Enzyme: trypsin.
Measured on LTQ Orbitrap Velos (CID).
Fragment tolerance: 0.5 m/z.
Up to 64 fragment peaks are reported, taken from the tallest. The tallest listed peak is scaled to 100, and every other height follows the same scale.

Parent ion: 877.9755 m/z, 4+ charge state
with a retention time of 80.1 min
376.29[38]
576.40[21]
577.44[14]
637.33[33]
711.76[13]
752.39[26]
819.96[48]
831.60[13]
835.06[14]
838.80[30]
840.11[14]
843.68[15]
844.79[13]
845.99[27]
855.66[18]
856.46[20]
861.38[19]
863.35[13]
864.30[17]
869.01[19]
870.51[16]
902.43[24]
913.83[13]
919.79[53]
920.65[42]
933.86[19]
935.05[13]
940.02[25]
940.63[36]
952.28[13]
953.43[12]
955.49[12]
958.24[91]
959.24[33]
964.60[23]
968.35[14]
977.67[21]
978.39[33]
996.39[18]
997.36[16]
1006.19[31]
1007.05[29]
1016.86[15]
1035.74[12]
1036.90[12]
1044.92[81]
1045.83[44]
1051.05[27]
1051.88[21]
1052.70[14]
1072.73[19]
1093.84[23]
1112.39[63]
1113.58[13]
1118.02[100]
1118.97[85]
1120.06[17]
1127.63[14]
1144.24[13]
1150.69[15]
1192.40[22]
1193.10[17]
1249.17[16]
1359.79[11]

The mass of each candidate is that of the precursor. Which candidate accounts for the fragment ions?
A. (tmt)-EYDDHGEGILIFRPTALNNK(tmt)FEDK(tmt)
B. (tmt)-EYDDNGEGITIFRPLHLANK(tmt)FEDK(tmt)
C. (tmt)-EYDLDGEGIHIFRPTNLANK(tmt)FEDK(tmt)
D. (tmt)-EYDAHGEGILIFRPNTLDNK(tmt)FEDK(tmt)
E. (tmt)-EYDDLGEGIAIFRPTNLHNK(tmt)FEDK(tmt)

Select B ((tmt)-EYDDNGEGITIFRPLHLANK(tmt)FEDK(tmt)). Matched ions (b and y): 12 for A, 17 for B, 14 for C, 11 for D and 15 for E.

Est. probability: 0.99
Fragment assignments:
| m/z | ion |
|---|---|
| 376.29 | y(1) |
| 637.33 | b(3) |
| 752.39 | b(4) |
| 819.96 | y(17)+++ |
| 870.51 | b(13)++ |
| 1051.05 | y(23)+++ |
| 1093.84 | y(14)++ |
| 1144.24 | y(15)++ |
| 1193.10 | b(19)++ |